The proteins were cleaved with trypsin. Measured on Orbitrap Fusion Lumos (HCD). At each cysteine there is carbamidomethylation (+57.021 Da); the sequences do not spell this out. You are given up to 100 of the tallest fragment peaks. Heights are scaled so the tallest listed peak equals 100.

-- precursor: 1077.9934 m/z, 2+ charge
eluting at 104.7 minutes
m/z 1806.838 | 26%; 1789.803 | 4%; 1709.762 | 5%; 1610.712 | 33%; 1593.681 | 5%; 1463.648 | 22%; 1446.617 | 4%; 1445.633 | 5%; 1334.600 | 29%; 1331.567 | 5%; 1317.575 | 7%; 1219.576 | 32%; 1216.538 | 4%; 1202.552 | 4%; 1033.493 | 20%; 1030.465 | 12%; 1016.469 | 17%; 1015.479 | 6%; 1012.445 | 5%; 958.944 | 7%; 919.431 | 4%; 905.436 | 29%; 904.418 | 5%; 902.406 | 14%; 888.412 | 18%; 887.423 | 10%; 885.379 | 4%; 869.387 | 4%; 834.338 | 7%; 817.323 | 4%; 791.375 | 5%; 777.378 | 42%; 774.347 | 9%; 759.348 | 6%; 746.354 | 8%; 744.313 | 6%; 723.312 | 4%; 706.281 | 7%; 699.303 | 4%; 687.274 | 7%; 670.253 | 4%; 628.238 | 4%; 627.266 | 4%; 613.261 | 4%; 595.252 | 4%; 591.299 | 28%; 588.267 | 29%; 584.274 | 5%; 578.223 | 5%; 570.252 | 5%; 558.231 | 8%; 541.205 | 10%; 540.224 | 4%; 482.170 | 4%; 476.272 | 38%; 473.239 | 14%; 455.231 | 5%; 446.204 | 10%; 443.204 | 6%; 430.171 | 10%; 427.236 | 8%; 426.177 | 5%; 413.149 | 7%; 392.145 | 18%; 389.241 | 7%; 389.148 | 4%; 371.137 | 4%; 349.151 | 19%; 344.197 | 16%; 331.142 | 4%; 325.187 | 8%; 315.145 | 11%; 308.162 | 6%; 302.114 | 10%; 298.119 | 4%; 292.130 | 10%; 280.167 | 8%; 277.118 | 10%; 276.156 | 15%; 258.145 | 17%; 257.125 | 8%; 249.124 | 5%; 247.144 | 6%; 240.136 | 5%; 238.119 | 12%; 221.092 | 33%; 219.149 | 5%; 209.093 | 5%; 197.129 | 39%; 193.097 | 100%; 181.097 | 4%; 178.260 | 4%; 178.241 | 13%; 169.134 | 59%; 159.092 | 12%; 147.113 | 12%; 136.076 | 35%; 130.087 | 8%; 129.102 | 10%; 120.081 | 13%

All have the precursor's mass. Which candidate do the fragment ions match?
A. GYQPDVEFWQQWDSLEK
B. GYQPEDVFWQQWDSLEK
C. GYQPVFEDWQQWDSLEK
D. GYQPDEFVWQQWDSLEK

GYQPVFEDWQQWDSLEK, candidate C.

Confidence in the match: 99%
Identified fragments:
120.081	imm. F
129.102	y1-H2O
130.087	y1-NH3
136.076	imm. Y
147.113	y1
159.092	imm. W
169.134	int(PV-CO)
193.097	a2
197.129	int(PV)
219.149	int(VF-CO)
221.092	b2
247.144	int(VF)
249.124	int(FE-CO)
257.125	int(QQ)
258.145	y2-H2O
276.156	y2
277.118	int(FE)
292.130	int(YQ)
302.114	int(DW)
315.145	int(WQ)
325.187	int(QPV)
331.142	b3-H2O
344.197	int(PVF)
349.151	b3
371.137	int(WDS-H2O)
389.148	int(WDS)
389.241	y3
392.145	int(FED)
430.171	int(DWQ)
443.204	int(WQQ)
446.204	b4
473.239	int(PVFE)
476.272	y4
558.231	int(DWQQ)
578.223	int(FEDW)
588.267	int(PVFED)
591.299	y5
774.347	int(PVFEDW)
777.378	y6
887.423	y7-H2O
888.412	y7-NH3
905.436	y7
958.944	y15-H2O^2
1015.479	y8-H2O
1016.469	y8-NH3
1033.493	y8
1202.552	y9-NH3
1219.576	y9
1317.575	y10-NH3
1334.600	y10
1445.633	y11-H2O
1446.617	y11-NH3
1463.648	y11
1593.681	y12-NH3
1610.712	y12
1789.803	y14-NH3
1806.838	y14